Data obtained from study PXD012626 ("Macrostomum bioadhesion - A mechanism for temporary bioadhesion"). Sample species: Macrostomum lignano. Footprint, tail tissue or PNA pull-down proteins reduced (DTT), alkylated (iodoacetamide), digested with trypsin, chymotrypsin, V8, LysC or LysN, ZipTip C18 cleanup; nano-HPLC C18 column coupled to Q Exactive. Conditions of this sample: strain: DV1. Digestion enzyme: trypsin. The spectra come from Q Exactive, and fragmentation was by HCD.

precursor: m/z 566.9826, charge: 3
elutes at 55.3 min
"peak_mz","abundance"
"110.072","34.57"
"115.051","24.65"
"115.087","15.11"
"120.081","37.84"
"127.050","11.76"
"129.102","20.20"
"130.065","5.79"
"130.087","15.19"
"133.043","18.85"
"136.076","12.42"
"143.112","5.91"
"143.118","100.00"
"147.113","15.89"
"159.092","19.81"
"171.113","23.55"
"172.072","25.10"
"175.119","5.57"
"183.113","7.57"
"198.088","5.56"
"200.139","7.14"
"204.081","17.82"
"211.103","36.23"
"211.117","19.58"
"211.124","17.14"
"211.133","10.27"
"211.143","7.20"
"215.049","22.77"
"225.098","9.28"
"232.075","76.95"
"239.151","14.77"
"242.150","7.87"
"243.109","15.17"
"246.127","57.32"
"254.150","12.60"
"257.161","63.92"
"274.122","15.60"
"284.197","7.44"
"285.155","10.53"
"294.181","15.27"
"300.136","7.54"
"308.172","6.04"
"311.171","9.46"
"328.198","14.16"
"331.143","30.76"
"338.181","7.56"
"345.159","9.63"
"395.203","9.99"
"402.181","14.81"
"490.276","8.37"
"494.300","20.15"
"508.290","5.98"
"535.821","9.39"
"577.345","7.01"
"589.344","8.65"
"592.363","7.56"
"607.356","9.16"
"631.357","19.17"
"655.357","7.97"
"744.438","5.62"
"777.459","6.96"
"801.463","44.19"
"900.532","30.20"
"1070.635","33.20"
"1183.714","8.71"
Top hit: GGGIAC[+57.0215]IGLVGLHSLFK (confidence 0.99)
Modified residues: carbamidomethylation on C6; Molecular formula: C77H127N21O20S; Monoisotopic mass: 1697.9287 Da; Error: -1.6 ppm; Explained intensity: 46%; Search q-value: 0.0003; Measured neutral mass: 1697.926 Da; Stretches of unproven order: A5-C6, G8-L9, S14-L15
Peak annotations: 110.072 imm(H) | 115.051 b2 | 120.081 imm(F) | 129.102 y1-H2O | 130.087 y1-NH3 | 133.043 imm(C(cam)) | 147.113 y1 | 172.072 b3 | 242.150 internal-GIA | 257.161 a4 | 284.197 internal-IGL | 285.155 b4 | 294.181 y2 | 308.172 internal-GLH | 331.143 internal-C[+57.0215]IG | 338.181 b5-H2O | 345.159 internal-IAC[+57.0215] | 395.203 internal-GLHS | 402.181 internal-GIAC[+57.0215] | 494.300 y4 | 535.821 y10++ | 592.363 y11++ | 631.357 y5 | 744.438 y6 | 801.463 y7 | 900.532 y8 | 1070.635 y10 | 1183.714 y11